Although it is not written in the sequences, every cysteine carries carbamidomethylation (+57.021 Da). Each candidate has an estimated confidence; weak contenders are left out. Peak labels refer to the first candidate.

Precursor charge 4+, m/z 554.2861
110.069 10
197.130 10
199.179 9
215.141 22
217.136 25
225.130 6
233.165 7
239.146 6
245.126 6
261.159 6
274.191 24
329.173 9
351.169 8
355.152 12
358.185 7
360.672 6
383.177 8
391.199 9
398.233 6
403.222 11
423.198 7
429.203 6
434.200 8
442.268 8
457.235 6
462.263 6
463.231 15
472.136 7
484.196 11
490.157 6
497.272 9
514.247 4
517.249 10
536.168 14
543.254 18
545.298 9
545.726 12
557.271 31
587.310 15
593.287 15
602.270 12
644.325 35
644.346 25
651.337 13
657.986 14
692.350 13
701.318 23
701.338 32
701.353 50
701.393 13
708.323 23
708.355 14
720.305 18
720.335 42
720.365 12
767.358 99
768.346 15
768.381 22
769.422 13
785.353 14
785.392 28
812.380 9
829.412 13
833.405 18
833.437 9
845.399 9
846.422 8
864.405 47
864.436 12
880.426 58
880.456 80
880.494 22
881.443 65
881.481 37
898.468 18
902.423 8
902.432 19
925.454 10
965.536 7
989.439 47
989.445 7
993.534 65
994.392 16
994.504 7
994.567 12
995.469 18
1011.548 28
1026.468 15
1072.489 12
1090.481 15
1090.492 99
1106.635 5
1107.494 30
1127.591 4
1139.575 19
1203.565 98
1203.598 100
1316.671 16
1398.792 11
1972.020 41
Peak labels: y2 +VR at 274.191; y3 +E at 403.222; y6 +GM(ox)T at 708.323; y7 +H at 845.399; y7^2+ at 423.198; y8 +G at 902.423; y9 +S at 989.445; y10 +T at 1090.492; y11 +L at 1203.565; y12 +I at 1316.671; y18 at 1972.020; b7 at 785.392; b8 +I at 898.468; b9 +I at 1011.548; y9-CH4SO at 925.454; y10-H2O at 1072.489; y11-H2O^2+ at 593.287; b7-H2O at 767.358; b7-NH3 at 768.346; b8-H2O at 880.456; b8-NH3 at 881.443; b9-H2O at 993.534; b9-NH3 at 994.504; b9-H2O^2+ at 497.272; b10-H2O at 1106.635; a2 at 215.141; imm H at 110.069
First choice: ELGDRVDIILTSGHGM(ox)TEVR [0.98]
Modified residues: oxidation on M16
Molecular formula: C92H156N28O33S
Theoretical neutral mass: 2213.1110 Da
Intensity explained: 40%
Bonds covered: 11 of 19
Protein match: Phosphodiesterase-nucleotide pyrophosphatase (D915_001731, A0A4E0S3H1)
Residues the ladder does not order: E1-L2, G3-D7, G15-T17, V19-R20

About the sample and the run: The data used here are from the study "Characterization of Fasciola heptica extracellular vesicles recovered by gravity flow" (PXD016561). The sample originates from Fasciola hepatica. Recorded for this sample: material: extracellular vesicles from excretory-secretory products; time: adult stage, 5 h culture; extract: gravity flow dialysis isolation. Protease for the digest: trypsin.